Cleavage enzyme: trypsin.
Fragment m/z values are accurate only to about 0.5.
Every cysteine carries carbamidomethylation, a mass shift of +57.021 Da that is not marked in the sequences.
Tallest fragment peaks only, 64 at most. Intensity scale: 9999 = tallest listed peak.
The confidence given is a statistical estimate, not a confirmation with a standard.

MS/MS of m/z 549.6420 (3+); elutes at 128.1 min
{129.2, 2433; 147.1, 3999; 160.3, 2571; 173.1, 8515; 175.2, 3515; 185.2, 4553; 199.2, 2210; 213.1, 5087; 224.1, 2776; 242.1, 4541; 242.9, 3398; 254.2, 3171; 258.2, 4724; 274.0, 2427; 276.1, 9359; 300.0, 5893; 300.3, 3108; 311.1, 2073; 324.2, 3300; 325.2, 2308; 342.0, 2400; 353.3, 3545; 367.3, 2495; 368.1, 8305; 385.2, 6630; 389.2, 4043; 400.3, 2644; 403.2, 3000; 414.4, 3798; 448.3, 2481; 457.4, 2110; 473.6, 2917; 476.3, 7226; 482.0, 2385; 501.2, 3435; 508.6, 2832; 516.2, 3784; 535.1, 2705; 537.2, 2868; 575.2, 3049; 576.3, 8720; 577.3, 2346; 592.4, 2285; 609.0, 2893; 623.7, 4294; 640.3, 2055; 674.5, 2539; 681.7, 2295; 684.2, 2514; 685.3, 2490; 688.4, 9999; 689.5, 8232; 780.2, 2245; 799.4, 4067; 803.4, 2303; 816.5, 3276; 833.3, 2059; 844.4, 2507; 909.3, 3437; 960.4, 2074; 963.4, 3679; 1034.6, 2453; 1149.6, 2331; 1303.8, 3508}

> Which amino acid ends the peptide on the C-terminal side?
K, that is, lysine.

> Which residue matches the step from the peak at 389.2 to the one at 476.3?
The distance between the peaks is 87.1, which fits the residue mass of serine (S), 87.0.

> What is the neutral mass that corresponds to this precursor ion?
The calculation (m/z − 1.00728) × 3 returns 1645.904 Da.

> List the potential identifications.
1) ASLINNAFQLVSIEK: 0.98

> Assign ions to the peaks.
  147.1 y1 +K
  276.1 y2 +E
  389.2 y3 +I
  476.3 y4 +S
  688.4 y6 +LV
  816.5 y7 +Q
  963.4 y8 +F
  1034.6 y9 +A
  385.2 b4
  684.2 b7 +NNA
  537.2 b10^2 +FQL
  367.3 b4-H2O
  575.2 y5 or y10^2

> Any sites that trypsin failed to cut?
Missed cleavages: none.

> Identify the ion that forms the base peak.
m/z: 688.4 | Ion: y6 | Description: the last 6 residues (LVSIEK), charge 1+

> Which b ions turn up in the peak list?
b4, b7 and b10.